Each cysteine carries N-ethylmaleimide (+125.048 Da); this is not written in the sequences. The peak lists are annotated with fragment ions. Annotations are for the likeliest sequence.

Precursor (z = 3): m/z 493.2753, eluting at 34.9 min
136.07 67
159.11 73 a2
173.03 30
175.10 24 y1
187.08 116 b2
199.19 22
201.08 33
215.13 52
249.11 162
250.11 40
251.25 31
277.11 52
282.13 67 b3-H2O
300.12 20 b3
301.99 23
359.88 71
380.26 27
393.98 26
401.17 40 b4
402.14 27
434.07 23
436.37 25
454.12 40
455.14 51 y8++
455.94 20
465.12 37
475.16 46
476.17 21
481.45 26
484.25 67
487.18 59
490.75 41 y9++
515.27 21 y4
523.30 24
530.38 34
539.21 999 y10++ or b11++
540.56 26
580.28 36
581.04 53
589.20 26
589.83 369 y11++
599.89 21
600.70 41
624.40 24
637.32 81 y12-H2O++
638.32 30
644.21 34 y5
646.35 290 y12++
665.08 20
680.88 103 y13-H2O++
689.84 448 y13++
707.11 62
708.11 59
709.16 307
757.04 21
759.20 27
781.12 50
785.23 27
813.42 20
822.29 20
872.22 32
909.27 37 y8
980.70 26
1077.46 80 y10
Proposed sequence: VSLTPAGAHELVQR (high)
Modified residues: none
Precursor error: -0.5 ppm
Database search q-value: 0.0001
Neutral mass: 1476.804 Da
Residues the ladder does not order: G7-H9, L11-Q13

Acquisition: Protease: trypsin. The instrument in this experiment was Orbitrap Fusion Lumos; ions were fragmented by HCD. Fragment m/z values are accurate only to about 0.5.